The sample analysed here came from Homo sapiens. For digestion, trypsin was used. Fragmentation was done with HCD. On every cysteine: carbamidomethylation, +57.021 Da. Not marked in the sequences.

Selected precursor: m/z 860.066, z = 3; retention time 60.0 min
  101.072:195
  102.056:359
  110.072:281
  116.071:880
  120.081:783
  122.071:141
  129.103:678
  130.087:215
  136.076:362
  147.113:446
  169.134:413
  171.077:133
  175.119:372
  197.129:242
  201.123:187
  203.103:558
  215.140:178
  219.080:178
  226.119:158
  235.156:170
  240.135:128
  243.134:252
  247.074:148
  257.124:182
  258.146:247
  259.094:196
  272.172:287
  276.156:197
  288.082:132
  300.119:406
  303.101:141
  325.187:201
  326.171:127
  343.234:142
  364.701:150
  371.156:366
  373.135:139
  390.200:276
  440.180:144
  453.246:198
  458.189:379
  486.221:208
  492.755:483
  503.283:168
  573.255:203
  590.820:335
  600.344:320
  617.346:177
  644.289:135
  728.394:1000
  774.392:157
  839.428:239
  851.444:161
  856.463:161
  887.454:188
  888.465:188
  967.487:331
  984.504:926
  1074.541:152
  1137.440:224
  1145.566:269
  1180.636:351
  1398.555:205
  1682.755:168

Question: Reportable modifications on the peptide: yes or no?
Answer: Yes, as follows: oxidation on M8.

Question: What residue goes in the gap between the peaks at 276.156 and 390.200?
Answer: For a gap of 114.044, the match is asparagine (N), with residue mass 114.043.

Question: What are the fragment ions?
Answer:
- y1+, 147.113
- y2+, 276.156
- y3+, 390.200
- y4+, 503.283
- y6+, 728.394
- y6++, 364.701
- y7+, 856.463
- y8+, 984.504
- y8++, 492.755
- y10+, 1180.636
- y10++, 590.820
- b2+, 247.074
- b9+, 1137.440
- b11+, 1398.555
- y1-H2O+, 129.103
- y1-NH3+, 130.087
- y2-H2O+, 258.146
- y7-NH3+, 839.428
- y8-NH3+, 967.487
- a2+, 219.080
- int PVQ, 325.187
- int PVQQ, 453.246
- imm(Q), 101.072
- imm(E), 102.056
- imm(F), 120.081

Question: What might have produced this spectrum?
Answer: DMEKLDEM[+15.9949]EFNPVQQPQLNEK, secure, 98%

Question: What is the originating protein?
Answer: WW domain-binding protein 11 (WBP11, Q9Y2W2), residues 56 to 76.

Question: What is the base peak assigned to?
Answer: Peak at m/z 728.394, assigned y6+: the last 6 residues (PQLNEK), charge 1+.

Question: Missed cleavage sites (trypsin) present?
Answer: No cut occurred after K4, so the count is 1.